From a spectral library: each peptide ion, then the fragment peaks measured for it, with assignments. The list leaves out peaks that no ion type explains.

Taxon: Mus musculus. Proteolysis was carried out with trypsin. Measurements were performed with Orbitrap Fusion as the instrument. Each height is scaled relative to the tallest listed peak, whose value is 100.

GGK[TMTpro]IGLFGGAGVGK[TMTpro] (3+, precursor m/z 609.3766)
120.081	42 = imm F
143.118	15 = int(IG-CO)
171.113	12 = int(IG)
177.104	5 = int(FG-CO)
205.098	8 = int(FG)
243.110	8 = int(GGAG)
262.119	16 = int(FGG)
284.197	5 = int(IGL)
285.157	11 = int(GAGV)
305.215	31 = tag ion
451.321	21 = y1
490.332	10 = y2-H2O
508.343	100 = y2
519.359	9 = a3
547.354	57 = b3
603.417	5 = int(GK[TMTpro]I)
607.413	17 = y3
632.445	8 = a4
660.438	13 = b4
664.434	36 = y4
717.461	30 = b5
735.475	10 = y5
792.490	8 = y6
802.551	12 = a6
830.544	8 = b6
849.513	24 = y7
996.580	7 = y8
Confidence: 0.99

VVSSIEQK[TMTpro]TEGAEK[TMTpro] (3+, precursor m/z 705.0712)
171.150	100 = a2
173.129	16 = int(SI-CO)
175.072	7 = int(SS)
187.108	5 = int(VS)
199.145	59 = b2
201.124	11 = int(SI)
240.099	14 = int(EQ-H2O)
243.135	10 = int(IE)
258.109	8 = int(EQ)
268.166	11 = b3-H2O
270.146	27 = int(SSI-H2O)
286.177	12 = b3
288.157	6 = int(SSI)
305.216	51 = tag ion
330.167	7 = int(SIE)
355.199	23 = b4-H2O
373.209	10 = b4
387.226	5 = int(VSSI)
417.200	8 = int(SSIE)
451.322	45 = y1
468.283	7 = b5-H2O
516.348	10 = int(K[TMTpro]T-H2O)
534.358	5 = int(K[TMTpro]T)
561.370	14 = int(QK[TMTpro])
562.354	8 = y2-H2O
580.364	28 = y2
644.404	6 = int(QK[TMTpro]T-H2O)
651.401	19 = y3
662.419	7 = int(QK[TMTpro]T)
663.400	6 = int(K[TMTpro]TE)
685.913	11 = y7++
690.412	29 = y4-H2O
708.423	86 = y4
741.426	6 = y8-NH3++
791.459	9 = int(EQK[TMTpro]T)
814.462	9 = y9++
814.965	10 = y9++ isotope
837.466	21 = y5
920.502	10 = y6-H2O
938.513	30 = y6
Confidence: 0.99